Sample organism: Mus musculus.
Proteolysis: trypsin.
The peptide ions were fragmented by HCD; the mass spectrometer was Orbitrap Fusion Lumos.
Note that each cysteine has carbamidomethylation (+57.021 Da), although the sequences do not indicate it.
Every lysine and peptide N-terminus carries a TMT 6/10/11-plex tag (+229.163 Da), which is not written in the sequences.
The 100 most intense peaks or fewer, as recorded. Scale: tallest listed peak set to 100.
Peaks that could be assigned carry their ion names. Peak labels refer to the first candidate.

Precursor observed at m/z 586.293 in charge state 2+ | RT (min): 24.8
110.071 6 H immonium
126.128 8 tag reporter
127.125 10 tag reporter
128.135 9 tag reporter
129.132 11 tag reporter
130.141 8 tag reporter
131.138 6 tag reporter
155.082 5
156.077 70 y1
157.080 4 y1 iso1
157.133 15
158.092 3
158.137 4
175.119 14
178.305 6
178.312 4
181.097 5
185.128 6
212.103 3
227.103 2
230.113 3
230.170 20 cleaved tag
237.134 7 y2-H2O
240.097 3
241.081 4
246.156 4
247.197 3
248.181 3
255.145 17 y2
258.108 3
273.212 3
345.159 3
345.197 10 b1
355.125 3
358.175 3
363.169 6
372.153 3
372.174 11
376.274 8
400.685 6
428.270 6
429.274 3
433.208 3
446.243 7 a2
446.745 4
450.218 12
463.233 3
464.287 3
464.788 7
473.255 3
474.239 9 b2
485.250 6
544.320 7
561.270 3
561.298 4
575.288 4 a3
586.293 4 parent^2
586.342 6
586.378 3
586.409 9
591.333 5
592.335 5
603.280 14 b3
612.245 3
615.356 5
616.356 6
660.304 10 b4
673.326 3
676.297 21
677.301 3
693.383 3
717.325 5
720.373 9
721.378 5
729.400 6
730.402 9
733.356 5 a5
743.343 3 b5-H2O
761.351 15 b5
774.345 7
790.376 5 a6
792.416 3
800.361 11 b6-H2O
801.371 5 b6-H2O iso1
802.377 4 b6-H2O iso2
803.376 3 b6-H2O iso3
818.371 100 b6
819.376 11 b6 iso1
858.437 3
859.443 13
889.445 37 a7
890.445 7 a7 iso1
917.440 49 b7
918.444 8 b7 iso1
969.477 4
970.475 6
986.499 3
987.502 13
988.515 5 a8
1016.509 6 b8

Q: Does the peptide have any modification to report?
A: No.

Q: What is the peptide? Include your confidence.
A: DEEGTGVVH [99%]